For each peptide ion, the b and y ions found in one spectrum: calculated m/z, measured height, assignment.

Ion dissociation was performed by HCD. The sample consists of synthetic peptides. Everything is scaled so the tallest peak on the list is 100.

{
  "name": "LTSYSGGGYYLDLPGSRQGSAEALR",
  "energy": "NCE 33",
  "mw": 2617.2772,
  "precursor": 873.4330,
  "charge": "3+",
  "mz_values": [175.119,215.139,302.171,359.240,566.297,614.823,671.365,703.373,728.879,785.421,831.432,866.952,948.484,976.995,1005.506,1034.016,1077.532,1159.064,1202.580,1228.639,1253.104,1341.723],
  "intensity_values": [13,10,1,8,1,22,100,3,9,9,3,15,6,8,11,27,34,7,12,1,2,2],
  "ion": ["y1","b2","b3","y3","y11²⁺","y12²⁺","y13²⁺","y7","y14²⁺","y15²⁺","y8","y16²⁺","y17²⁺","y18²⁺","y19²⁺","y20²⁺","y21²⁺","y22²⁺","y23²⁺","y12","y24²⁺","y13"]
}

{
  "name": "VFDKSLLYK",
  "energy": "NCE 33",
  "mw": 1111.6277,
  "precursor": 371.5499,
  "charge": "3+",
  "mz_values": [147.113,247.144,310.176,312.192,362.171,376.239,423.260,433.753,507.287,536.344,577.298,623.376,690.382,751.471,866.498],
  "intensity_values": [92,12,100,4,2,12,38,16,12,18,2,62,2,24,23],
  "ion": ["y1","b2","y2","y5²⁺","b3","y6²⁺","y3","y7²⁺","y8²⁺","y4","b5","y5","b6","y6","y7"]
}

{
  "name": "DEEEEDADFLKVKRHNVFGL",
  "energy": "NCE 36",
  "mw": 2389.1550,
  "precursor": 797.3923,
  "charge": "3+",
  "mz_values": [132.102,189.123,245.077,336.192,374.119,503.162,599.364,655.906,686.362,729.441,786.954,822.473,842.463,879.986,944.507,970.558,1009.029,1069.626,1073.550,1197.721],
  "intensity_values": [14,7,100,9,24,7,3,7,7,21,12,22,17,22,26,17,22,19,19,12],
  "ion": ["y1","y2","b2","y3","b3","b4","y10²⁺","y11²⁺","y6","y12²⁺","y13²⁺","y14²⁺","y7","y15²⁺","y16²⁺","y8","y17²⁺","y9","y18²⁺","y10"]
}

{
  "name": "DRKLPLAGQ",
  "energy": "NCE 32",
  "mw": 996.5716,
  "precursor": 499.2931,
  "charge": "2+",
  "mz_values": [147.076,204.098,272.135,275.135,305.687,362.229,397.748,400.230,426.259,441.780,485.272,513.314,610.367,723.451,794.488,851.510],
  "intensity_values": [100,91,7,26,17,14,30,20,21,27,44,68,8,74,91,80],
  "ion": ["y1","y2","b2","y3","b5²⁺","b6²⁺","b7²⁺","b3","b8²⁺","y8²⁺","y5","b4","b5","b6","b7","b8"]
}